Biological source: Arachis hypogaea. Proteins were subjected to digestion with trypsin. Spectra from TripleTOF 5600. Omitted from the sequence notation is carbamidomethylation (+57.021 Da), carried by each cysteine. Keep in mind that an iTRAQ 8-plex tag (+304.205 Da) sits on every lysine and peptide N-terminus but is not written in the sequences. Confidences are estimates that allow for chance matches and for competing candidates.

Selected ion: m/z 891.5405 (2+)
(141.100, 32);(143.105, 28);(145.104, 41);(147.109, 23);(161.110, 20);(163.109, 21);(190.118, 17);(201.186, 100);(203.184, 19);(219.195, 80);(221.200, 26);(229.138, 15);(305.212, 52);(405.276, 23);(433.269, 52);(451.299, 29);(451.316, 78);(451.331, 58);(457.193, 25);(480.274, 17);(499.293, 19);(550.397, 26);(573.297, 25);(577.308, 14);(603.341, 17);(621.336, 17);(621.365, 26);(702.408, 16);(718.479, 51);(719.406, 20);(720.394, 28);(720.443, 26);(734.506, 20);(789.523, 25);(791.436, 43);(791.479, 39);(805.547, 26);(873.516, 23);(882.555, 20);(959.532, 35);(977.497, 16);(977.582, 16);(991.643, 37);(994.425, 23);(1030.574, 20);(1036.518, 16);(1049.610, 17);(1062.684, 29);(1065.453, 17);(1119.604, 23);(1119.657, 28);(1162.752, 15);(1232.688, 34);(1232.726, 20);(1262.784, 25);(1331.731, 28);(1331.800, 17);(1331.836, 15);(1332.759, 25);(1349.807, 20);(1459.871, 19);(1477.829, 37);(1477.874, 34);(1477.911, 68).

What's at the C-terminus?
K, lysine.

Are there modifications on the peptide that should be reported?
No, none.

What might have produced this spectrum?
1) QSTVAVSAALVK (confidence 99%)

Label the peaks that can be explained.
{"whole tag": 305.212, "a1": 405.276, "b1": 433.269, "y1": 451.316, "y2": 550.397, "b3-18": 603.341, "b4-18": 702.408, "y4": 734.506, "y5": 805.547, "parent-18^2": 882.555, "b7-18": 959.532, "y7": 991.643, "b8-18": 1030.574, "y8": 1062.684, "b10": 1232.726, "y10": 1262.784, "b11": 1331.800, "y11-18": 1331.836, "y11": 1349.807}

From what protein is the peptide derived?
Elongation factor Ts, mitochondrial (EFTS, A0A444YZQ9), residues 990 to 1001.

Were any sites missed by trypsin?
None present.

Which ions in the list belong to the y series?
y1, y2, y4, y5, y7, y8, y10 and y11.